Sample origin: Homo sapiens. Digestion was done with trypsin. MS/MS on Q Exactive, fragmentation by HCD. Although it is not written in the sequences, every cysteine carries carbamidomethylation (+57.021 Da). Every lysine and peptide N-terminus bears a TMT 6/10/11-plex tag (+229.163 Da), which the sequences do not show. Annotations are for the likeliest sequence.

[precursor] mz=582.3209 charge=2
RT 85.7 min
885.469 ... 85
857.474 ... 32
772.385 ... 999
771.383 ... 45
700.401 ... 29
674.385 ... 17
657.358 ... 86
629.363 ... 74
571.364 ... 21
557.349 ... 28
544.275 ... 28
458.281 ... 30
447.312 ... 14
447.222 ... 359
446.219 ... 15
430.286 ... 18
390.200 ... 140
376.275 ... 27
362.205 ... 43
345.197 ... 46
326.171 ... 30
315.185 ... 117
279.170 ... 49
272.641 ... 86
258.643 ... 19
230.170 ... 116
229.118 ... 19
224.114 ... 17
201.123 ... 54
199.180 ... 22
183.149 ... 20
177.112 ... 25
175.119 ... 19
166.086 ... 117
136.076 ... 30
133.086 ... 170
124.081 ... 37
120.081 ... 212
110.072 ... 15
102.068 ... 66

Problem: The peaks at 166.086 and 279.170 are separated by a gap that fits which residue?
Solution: Delta = 113.084; match: leucine or isoleucine (L/I) (residue mass 113.084).

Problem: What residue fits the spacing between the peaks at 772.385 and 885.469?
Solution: Gap 113.084: leucine or isoleucine (L/I), residue mass 113.084.

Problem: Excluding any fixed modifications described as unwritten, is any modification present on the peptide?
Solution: Nope.

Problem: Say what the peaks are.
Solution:
120.08	imm(F)
166.09	y1+
201.12	ID-CO internal
229.12	ID internal
230.17	whole tag
279.17	y2+
326.17	PID internal
362.21	a1+
390.20	b1+
447.22	b2+
544.28	b3+
629.36	a4+
657.36	b4+
772.39	b5+
857.47	a6+
885.47	b6+

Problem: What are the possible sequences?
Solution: CGPIDLLF
Confidence in the match: very strong

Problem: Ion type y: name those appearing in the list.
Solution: y1 and y2.

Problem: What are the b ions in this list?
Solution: b1, b2, b3, b4, b5 and b6.

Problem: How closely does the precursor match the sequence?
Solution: Calc. m/z 582.3202, error +1.1 ppm.

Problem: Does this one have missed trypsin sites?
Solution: It has none.